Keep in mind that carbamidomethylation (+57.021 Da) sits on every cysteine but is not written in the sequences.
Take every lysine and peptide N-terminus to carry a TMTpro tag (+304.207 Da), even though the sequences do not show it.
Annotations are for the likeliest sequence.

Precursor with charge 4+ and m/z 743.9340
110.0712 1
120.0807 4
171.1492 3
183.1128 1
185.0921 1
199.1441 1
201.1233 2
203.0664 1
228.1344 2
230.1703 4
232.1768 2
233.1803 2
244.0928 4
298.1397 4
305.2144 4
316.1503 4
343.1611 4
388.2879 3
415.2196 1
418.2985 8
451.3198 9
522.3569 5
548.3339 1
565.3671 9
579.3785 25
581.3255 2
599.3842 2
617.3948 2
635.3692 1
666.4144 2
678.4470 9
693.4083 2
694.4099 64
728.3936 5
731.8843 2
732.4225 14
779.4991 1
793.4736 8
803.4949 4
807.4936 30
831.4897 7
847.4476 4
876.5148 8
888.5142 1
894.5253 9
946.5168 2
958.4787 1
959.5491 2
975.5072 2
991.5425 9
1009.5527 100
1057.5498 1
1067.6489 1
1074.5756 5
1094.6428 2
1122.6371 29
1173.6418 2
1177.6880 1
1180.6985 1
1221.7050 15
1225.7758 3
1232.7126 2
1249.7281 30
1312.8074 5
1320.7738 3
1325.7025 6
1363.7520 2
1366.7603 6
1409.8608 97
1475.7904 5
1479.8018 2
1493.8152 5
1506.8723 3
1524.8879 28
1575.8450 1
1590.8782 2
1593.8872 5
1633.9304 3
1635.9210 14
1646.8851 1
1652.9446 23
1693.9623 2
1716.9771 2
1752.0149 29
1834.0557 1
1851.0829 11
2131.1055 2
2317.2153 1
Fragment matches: 451.3198 y1 | 522.3569 y2 | 579.3785 y3 | 678.4470 y4 | 793.4736 y5 | 1225.7758 y6 | 1312.8074 y7 | 1409.8608 y8 | 1524.8879 y9 | 1652.9446 y10 | 1752.0149 y11 | 876.5148 y11^2+ | 1851.0829 y12 | 418.2985 b1 | 565.3671 b2 | 694.4099 b3 | 807.4936 b4 | 894.5253 b5 | 1009.5527 b6 | 1122.6371 b7 | 1221.7050 b8 | 1320.7738 b9 | 1506.8723 y9-H2O | 1635.9210 y10-NH3 | 1834.0557 y12-NH3 | 991.5425 b6-H2O | 666.4144 a3 | 779.4991 a4 | 1094.6428 a7 | 171.1492 int(VV-CO) | 183.1128 int(IS-H2O) | 185.0921 int(PS) | 199.1441 int(VV) | 201.1233 int(IS) | 203.0664 int(SD) | 228.1344 int(VQ) | 244.0928 int(QD) | 298.1397 int(ISD-H2O) | 316.1503 int(ISD) | 343.1611 int(VQD) | 415.2196 int(SDIV) | 548.3339 int(KD) | 599.3842 int(PSK-H2O) | 617.3948 int(PSK) | 635.3692 int(SKD) | 732.4225 int(DPSK) | 831.4897 int(PSKDV) | 888.5142 int(PSKDVG) | 120.0807 F immonium | 305.2144 tag ion
Candidate sequences:
1) LFEISDIVVQDPSKDVGAK (prob. 0.99)
PTMs: only the fixed ones; Precursor mass error: +0.6 ppm; Matched intensity: 83%; Cleavages seen: 18 of 18; Neutral mass: 2971.707 Da

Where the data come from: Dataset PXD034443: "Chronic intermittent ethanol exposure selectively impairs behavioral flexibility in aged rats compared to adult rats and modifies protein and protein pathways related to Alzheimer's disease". The sample comes from Rattus norvegicus. Sample conditions: material: hippocampus; time: aged (70 weeks old at start); tmt mix: ethanol gavage and water gavage rats; fraction: 9. The digest was prepared with trypsin. MS used: Q Exactive HF.